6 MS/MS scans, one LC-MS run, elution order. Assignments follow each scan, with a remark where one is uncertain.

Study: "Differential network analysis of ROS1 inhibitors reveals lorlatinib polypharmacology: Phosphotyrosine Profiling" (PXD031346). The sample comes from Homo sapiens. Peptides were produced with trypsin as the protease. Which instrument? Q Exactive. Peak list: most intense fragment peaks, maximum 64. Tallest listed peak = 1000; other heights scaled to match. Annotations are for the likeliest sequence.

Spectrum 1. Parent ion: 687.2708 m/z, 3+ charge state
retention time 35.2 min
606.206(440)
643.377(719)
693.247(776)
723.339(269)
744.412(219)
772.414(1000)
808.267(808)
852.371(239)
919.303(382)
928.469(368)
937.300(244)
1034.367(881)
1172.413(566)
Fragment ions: y8 1034.367; y6 808.267; y5 693.247; y4 606.206; y7-18 919.303; b8-98 928.469; b5 723.339; y7 937.300; b6 852.371
Call: [TMT6plex]-ASS[Phospho]PAESSPEDSGY[Phospho]MR (favoured, 70%); or [TMT6plex]-AS[Phospho]SPAESSPEDSGY[Phospho]MR (outside chance, 15%)
The fragments leave the site open.
Protein's organism: Homo sapiens

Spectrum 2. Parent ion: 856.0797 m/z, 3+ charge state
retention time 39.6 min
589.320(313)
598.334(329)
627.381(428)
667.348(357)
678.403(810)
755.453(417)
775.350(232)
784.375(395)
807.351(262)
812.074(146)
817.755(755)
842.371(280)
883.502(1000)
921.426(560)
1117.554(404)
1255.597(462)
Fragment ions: b5 883.502; y5 678.403; y6 921.426; b3 627.381; b4 755.453; y8 1117.554; b8(2+) 598.334; b8-18(2+) 589.320; y13(2+) 842.371
Call: [TMT6plex]-FIHQQPQSSS[Phospho]PVY[Phospho]GSSAK[TMT6plex] (uncertain, 55%); or [TMT6plex]-FIHQQPQS[Phospho]SSPVY[Phospho]GSSAK[TMT6plex] (outside chance, 25%); or [TMT6plex]-FIHQQPQSS[Phospho]SPVY[Phospho]GSSAK[TMT6plex] (outside chance, 10%)
The fragments leave the site open.
Protein's organism: Homo sapiens

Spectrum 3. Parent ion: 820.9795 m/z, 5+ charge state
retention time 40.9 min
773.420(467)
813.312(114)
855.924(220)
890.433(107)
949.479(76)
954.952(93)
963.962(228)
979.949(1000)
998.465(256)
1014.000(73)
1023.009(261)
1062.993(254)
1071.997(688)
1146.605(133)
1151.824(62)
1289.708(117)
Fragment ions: y15(2+) 979.949; b17(2+) 1071.997; b5 773.420; b17-98(2+) 1023.009; b16-18(2+) 998.465; b17-18(2+) 1062.993; b15(2+) 963.962; b13(2+) 855.924; y9 1146.605; b10-98 1289.708; b14-18(2+) 890.433; b15-18(2+) 954.952
Call: [TMT6plex]-LATEEPPPRS[Phospho]PPESESEPY[Phospho]TFSHPNNGDVSSK[TMT6plex] (uncertain, 50%)

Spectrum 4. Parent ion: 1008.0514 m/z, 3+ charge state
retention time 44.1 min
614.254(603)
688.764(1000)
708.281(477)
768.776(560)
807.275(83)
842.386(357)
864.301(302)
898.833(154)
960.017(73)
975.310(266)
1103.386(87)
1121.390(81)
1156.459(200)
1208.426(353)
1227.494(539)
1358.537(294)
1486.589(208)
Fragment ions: y11(2+) 688.764; y12(2+) 768.776; b11 1227.494; b8 842.386; y9 1208.426; y6 864.301; b12 1358.537; y7-17 975.310; b14 1486.589; b10 1156.459; y8-18 1103.386; y5 807.275; y8 1121.390
Call: [TMT6plex]-DGGGPGGDY[Phospho]AAMGAC[Carbamidomethyl]PASEQGY[Phospho]EEMR (probable, 90%)
Calculated mass: 3021.1220 Da
Explained intensity: 77%
Cleavages seen: 10 of 25
Protein's organism: Homo sapiens

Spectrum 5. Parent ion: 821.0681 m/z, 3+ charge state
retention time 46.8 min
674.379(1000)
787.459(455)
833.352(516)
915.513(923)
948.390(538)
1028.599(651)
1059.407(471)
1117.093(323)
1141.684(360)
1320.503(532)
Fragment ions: b4 674.379; b6 915.513; b7 1028.599; y7 948.390; y10 1320.503; y6 833.352; y8-17 1059.407; b5 787.459; b8 1141.684
Call: [TMT6plex]-TSQQLQLIDEQDSY[Phospho]IQSR (probable, 90%)
Calculated mass: 2460.1737 Da
Explained intensity: 94%
Cleavages seen: 7 of 17
Protein's organism: Homo sapiens

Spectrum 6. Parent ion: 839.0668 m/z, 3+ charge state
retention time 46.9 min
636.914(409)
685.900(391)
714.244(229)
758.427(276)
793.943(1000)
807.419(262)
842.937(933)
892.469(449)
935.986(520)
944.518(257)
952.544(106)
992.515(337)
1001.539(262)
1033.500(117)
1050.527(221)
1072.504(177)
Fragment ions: y10-98(2+) 793.943; y10(2+) 842.937; y12(2+) 935.986; y11(2+) 892.469; y8-98(2+) 636.914; y8(2+) 685.900; y9-98(2+) 758.427; y9(2+) 807.419
Call: [Acetyl]-GDMANNSVAY[Phospho]SGVK[TMT6plex]NS[Phospho]LK[TMT6plex] (favoured, 75%); or [Acetyl]-GDMANNSVAY[Phospho]S[Phospho]GVK[TMT6plex]NSLK[TMT6plex] (outside chance, 10%)
The fragments leave the site open.
Protein's organism: Homo sapiens